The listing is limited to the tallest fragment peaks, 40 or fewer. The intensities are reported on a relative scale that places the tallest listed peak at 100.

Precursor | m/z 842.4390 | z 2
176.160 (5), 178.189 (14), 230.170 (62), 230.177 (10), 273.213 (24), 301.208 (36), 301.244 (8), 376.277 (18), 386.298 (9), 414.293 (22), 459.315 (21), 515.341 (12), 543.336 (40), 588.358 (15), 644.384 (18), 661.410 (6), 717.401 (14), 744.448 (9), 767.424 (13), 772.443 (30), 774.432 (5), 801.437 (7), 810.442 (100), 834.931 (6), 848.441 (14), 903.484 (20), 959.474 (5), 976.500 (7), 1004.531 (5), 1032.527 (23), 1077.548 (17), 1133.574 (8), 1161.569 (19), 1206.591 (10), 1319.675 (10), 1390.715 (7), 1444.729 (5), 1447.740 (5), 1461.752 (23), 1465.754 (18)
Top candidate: (+229.16)-ALETQMEEM(+15.99)K(+229.16)
Confidence: 0.99
Other contenders: none found
Calculated monoisotopic mass: 1682.8625 Da; Share of listed intensity explained: 81%; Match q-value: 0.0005; Protein: Myosin-11 (MYH11, P35749); Location: 1536-1545; Species: Homo sapiens; Precursor neutral mass: 1682.863 Da; Order taken from the database: none
Peak annotations: 376.277 = y1; 301.208 = b1; 414.293 = b2; 543.336 = b3; 644.384 = b4; 772.443 = b5; 903.484 = b6; 1032.527 = b7; 1161.569 = b8; 459.315 = y2-CH4SO; 588.358 = y3-CH4SO; 717.401 = y4-CH4SO; 848.441 = y5-CH4SO; 976.500 = y6-CH4SO; 1077.548 = y7-CH4SO; 1206.591 = y8-CH4SO; 1319.675 = y9-CH4SO; 273.213 = a1; 386.298 = a2; 515.341 = a3; 744.448 = a5; 1004.531 = a7; 1133.574 = a8; 810.442 = prec-CH4SO 2+; 230.170 = cleaved tag

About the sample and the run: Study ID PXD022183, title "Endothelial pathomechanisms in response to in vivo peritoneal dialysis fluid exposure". The biological source of the sample is Homo sapiens. The study examines how exposure to conventional glucose-based peritoneal dialysis fluid changes the proteome of peritoneal vascular endothelium. Omental arterioles were micro-dissected from biopsies of children on peritoneal dialysis and of age-matched controls with normal renal function, then compared by TMT multiplexed proteomics; a parallel in vitro endothelial cell model tested dialysis fluid with and without alanyl-glutamine. Proteolytic enzyme: trypsin. Recorded with HCD fragmentation (instrument: Q Exactive).